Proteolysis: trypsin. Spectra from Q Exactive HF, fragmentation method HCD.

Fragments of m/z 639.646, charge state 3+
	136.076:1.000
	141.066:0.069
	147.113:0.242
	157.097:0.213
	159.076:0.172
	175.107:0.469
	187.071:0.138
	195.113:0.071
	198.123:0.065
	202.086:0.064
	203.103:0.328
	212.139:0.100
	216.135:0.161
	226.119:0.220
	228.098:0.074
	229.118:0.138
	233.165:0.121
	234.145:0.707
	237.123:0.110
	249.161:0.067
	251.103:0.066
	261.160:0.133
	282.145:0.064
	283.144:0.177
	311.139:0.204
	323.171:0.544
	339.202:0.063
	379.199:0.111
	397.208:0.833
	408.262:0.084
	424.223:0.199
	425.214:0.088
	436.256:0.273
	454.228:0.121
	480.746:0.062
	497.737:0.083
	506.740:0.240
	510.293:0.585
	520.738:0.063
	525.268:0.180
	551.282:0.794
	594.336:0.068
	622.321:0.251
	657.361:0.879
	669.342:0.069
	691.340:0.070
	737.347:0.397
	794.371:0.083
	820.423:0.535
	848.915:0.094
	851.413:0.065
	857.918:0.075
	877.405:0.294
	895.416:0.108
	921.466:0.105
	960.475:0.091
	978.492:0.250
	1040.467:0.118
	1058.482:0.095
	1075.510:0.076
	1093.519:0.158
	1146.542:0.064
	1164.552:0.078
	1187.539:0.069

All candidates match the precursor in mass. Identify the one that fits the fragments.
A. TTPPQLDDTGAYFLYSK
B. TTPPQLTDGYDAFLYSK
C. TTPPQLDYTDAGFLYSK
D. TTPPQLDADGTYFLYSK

D; TTPPQLDADGTYFLYSK.

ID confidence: 0.99
Matched peaks:
mz,ion
147.113,y1
234.145,y2
510.293,y4
657.361,y5
820.423,y6
921.466,y7
978.492,y8
1093.519,y9
1164.552,y10
857.918,y15++
203.103,b2
397.208,b4
525.268,b5
216.135,y2-H2O
960.475,y8-H2O
480.746,y8-H2O++
1075.510,y9-H2O
1146.542,y10-H2O
848.915,y15-H2O++
282.145,b3-H2O
379.199,b4-H2O
175.107,a2
141.066,GT-H2O internal
159.076,GT internal
187.071,DA internal
195.113,PP internal
198.123,PQ-CO internal
226.119,PQ internal
229.118,LD internal
233.165,FL-CO internal
251.103,YS internal
261.160,FL internal
283.144,YF-CO internal
311.139,YF internal
323.171,PPQ internal
339.202,PQL internal
424.223,YFL internal
436.256,PPQL internal
454.228,PQLD internal
551.282,PPQLD internal
622.321,PPQLDA internal
136.076,immonium Y